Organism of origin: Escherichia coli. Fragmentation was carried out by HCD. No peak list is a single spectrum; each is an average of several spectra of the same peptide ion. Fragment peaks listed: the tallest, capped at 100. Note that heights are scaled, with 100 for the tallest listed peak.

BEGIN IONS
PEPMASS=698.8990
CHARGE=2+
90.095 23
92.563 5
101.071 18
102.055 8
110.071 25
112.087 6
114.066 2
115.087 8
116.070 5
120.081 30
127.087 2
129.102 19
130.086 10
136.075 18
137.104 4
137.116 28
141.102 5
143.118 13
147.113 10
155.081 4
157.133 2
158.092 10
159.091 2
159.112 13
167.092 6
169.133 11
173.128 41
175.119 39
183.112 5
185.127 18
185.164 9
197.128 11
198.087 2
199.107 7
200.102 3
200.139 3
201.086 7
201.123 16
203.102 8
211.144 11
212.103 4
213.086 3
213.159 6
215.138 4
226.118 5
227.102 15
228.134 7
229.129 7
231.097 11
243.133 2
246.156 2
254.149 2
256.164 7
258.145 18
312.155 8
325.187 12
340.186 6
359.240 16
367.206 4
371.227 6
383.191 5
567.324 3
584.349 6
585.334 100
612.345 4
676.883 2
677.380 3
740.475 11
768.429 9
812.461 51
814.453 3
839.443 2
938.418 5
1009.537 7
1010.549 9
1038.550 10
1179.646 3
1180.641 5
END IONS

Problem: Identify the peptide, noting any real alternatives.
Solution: TVGIGRLDPEIAR [secure, 99%]

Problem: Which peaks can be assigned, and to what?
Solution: 175.119 = y(1) | 246.156 = y(2) | 359.240 = y(3) | 585.334 = y(5) | 201.123 = b(2) | 258.145 = b(3) | 371.227 = b(4) | 584.349 = b(6) | 812.461 = b(8) | 1038.550 = b(10) | 158.092 = y(1)-NH3 | 229.129 = y(2)-NH3 | 1009.537 = y(9)-NH3 | 1179.646 = y(11)-NH3 | 183.112 = b(2)-H2O | 567.324 = b(6)-NH3 | 173.128 = a(2) | 1010.549 = a(10) | 157.133 = int IA-CO | 185.127 = int IA | 199.107 = int PE-CO | 213.086 = int DP | 215.138 = int EI-CO | 227.102 = int PE | 228.134 = int GIG | 243.133 = int EI | 340.186 = int PEI | 102.055 = E immonium | 112.087 = R-NH3 immonium | 1180.641 = y(11)-NH3+i

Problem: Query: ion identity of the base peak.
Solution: The signal at m/z 585.334 is annotated y(5): the last 5 residues (PEIAR), charge 1+.

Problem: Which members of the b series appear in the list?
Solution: b2, b3, b4, b6, b8 and b10.

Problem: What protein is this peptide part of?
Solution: Formate hydrogenlyase subunit 5 (hycE, P16431), residues 373 to 385.

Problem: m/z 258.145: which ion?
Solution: m/z 258.145 is identified as b(3), representing the first 3 residues (TVG), charge 1+.